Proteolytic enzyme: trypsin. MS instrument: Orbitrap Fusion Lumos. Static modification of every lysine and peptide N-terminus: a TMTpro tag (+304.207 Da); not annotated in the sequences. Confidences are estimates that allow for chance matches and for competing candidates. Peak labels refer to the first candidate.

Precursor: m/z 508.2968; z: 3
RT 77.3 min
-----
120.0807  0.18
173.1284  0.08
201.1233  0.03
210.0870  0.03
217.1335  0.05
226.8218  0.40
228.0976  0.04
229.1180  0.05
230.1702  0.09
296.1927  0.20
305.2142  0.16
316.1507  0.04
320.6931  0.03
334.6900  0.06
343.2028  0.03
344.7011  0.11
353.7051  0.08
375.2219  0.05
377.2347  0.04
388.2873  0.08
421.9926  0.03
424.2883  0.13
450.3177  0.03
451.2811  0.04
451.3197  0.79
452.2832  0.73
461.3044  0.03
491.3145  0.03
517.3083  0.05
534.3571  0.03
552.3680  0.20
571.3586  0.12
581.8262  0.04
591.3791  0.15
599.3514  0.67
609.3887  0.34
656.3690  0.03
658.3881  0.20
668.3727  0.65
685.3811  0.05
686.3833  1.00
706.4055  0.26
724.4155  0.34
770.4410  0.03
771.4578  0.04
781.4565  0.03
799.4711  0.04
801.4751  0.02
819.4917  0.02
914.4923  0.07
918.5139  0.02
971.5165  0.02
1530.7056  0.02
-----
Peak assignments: Imm-F (120.0807), int. SI-CO (173.1284), int. SI (201.1233), int. ID (229.1180), y3-H2O^2 (296.1927), tag ion (305.2142), int. SID (316.1507), y4-H2O^2 (353.7051), a1 (424.2883), y1 (451.3197), b1 (452.2832), y2-H2O (534.3571), y2 (552.3680), a2 (571.3586), y3-H2O (591.3791), b2 (599.3514), y3 (609.3887), a3 (658.3881), b3-H2O (668.3727), b3 (686.3833), y4-H2O (706.4055), y4 (724.4155), b4-H2O (781.4565), b4 (799.4711), y5-H2O (819.4917), b5 (914.4923), b6 (971.5165)
Suggested sequence: FFSIDGTK [0.99]
Formula: C59[13C]14H113N11[15N]4O19 | Backbone bonds with an ion: 7 of 7 | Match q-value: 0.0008 | Neutral mass: 1521.869 Da | Order not shown by the fragments: none